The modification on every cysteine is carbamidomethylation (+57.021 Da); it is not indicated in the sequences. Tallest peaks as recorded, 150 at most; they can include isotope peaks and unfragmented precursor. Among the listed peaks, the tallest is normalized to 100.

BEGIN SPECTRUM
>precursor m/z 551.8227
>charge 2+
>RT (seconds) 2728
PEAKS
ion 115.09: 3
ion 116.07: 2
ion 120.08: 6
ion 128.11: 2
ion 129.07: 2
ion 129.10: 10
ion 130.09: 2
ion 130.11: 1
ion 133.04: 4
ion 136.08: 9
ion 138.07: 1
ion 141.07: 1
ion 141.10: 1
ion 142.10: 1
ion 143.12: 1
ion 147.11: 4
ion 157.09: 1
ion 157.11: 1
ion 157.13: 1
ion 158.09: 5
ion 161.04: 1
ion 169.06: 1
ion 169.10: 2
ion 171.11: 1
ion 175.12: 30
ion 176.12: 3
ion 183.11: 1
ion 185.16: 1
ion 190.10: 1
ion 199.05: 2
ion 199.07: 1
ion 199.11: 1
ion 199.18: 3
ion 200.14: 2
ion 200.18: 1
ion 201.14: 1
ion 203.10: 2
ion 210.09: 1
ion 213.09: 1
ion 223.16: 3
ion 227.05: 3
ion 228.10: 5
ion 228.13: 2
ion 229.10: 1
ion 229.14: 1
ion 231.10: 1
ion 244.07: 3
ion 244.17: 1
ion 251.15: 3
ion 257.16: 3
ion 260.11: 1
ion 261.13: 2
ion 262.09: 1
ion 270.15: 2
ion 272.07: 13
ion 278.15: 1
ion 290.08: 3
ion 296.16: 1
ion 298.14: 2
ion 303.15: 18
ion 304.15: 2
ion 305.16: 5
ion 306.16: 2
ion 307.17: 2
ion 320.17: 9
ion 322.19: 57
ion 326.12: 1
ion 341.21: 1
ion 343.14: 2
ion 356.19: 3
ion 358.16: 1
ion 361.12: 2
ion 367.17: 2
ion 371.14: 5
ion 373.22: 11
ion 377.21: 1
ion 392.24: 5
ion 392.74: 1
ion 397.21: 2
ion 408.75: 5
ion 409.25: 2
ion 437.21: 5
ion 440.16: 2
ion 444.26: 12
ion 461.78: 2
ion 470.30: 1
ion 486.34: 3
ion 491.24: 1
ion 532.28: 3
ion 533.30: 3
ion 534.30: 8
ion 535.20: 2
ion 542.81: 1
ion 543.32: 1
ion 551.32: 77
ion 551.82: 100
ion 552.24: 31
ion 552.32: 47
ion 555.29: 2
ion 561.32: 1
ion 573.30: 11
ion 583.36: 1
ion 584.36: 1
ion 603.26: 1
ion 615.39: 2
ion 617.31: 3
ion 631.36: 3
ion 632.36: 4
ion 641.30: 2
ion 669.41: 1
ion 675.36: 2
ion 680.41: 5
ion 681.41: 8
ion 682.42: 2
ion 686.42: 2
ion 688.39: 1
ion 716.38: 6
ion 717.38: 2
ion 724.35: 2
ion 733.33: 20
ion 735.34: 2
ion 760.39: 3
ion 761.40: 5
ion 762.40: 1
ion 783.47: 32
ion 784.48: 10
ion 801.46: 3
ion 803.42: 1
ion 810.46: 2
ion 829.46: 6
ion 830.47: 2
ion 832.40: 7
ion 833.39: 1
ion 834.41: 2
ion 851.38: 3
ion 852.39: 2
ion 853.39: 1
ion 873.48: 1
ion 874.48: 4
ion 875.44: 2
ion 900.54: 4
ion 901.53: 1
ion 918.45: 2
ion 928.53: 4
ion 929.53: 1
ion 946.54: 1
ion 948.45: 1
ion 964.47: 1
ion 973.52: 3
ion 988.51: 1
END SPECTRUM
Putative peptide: YRPAEVIVR
Match confidence: 99%
Other possibilities: none in contention
Modified residues: none
Formula: C50H83N15O13
Monoisotopic mass: 1101.6295 Da
Precursor mass error: +1.2 ppm
Backbone bonds with an ion: 8 of 8
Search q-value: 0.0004
Assignments: y(1) = 175.12 | y(4) = 486.34 | y(5) = 615.39 | y(6) = 686.42 | y(7) = 783.47 | y(7)^2 = 392.24 | y(8)^2 = 470.30 | b(2) = 320.17 | b(5) = 617.31 | b(6) = 716.38 | b(7) = 829.46 | b(8) = 928.53 | y(1)-17 = 158.09 | y(2)-17 = 257.16 | y(8)-17^2 = 461.78 | b(2)-17 = 303.15 | a(7) = 801.46 | a(8) = 900.54 | p^2 = 551.82 | PAE internal = 298.14 | PAEV internal = 397.21 | Y immonium = 136.08 | y(1) M+1 = 176.12 | b(2)-17 M+1 = 304.15 | y(7)^2 M+1 = 392.74 | p^2 M+1 = 552.32 | b(6) M+1 = 717.38 | y(7) M+1 = 784.48 | b(7) M+1 = 830.47 | a(8) M+1 = 901.53 | b(8) M+1 = 929.53

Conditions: organism=Bombyx mori. Conditions of this sample: material: whole animal; time: pupa, day 3 post-pupation; stage: pupa. Enzyme: trypsin. Instrument: Orbitrap Exploris 480, HCD.